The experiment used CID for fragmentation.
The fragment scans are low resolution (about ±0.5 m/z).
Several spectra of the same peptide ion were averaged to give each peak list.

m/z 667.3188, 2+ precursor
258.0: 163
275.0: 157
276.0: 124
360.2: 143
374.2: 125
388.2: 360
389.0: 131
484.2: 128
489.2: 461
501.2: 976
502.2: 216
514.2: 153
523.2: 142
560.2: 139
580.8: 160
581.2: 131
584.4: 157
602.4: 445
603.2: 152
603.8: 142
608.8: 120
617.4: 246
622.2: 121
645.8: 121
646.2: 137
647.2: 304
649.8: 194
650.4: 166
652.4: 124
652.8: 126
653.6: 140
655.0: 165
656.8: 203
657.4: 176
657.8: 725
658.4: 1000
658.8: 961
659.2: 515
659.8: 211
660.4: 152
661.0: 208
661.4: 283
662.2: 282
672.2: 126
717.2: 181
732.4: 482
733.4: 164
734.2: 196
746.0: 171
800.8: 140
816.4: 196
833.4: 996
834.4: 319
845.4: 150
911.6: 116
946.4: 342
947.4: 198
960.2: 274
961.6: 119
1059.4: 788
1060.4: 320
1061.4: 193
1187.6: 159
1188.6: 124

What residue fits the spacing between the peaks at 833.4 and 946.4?
Gap 113.0: leucine or isoleucine (L/I), residue mass 113.1.

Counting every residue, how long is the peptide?
11 residues long.

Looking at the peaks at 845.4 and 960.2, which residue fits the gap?
With a residue mass of 115.0, aspartate (D) matches the gap of 114.8.

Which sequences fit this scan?
[+42.0106]-MDVLTDQDVQK
Match confidence: 0.99

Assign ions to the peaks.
[(275.0, "y2"), (374.2, "y3"), (489.2, "y4"), (617.4, "y5"), (732.4, "y6"), (833.4, "y7"), (946.4, "y8"), (580.8, "y10 2+"), (388.2, "b3"), (501.2, "b4"), (602.4, "b5"), (717.2, "b6"), (845.4, "b7"), (960.2, "b8"), (1059.4, "b9"), (1187.6, "b10"), (816.4, "y7-NH3"), (584.4, "b5-H2O"), (360.2, "a3"), (658.4, "p-H2O 2+"), (502.2, "b4 iso1"), (733.4, "y6 iso1"), (834.4, "y7 iso1"), (947.4, "y8 iso1"), (1060.4, "b9 iso1"), (1188.6, "b10 iso1")]

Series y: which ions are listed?
y2, y3, y4, y5, y6, y7, y8 and y10.

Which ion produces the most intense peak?
m/z 658.4, ion p-H2O 2+, the whole peptide after loss of water.